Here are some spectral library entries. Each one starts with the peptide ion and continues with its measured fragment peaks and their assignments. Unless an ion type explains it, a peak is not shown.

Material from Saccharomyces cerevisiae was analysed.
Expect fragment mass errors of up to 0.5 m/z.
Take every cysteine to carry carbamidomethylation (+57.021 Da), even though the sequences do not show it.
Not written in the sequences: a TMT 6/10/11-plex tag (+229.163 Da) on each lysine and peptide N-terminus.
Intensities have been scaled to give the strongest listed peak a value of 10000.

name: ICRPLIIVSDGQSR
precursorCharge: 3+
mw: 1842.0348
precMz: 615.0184
330.1   627 <b(3)++>
343.3   251 <b(1)+>
435.2   486 <b(5)++>
447.2   4421 <y(4)+>
448.1   446 <y(4)+ isotope>
491.7   792 <b(6)++>
548.4   1232 <b(7)++>
562.1   302 <y(5)+>
597.6   1465 <b(8)++>
609.0   1288 <precursor-H2O+++>
649.2   1427 <y(6)+>
659.2   254 <b(3)+>
698.9   10000 <b(10)++>
748.3   1060 <y(7)+>
749.3   253 <y(7)+ isotope>
750.7   271 <y(13)++>
791.5   1307 <b(12)++>
835.2   1147 <b(13)++>
861.3   1030 <y(8)+>
862.3   250 <y(8)+ isotope>
1184.5   517 <y(11)+>
1185.5   284 <y(11)+ isotope>
Certainty: 0.99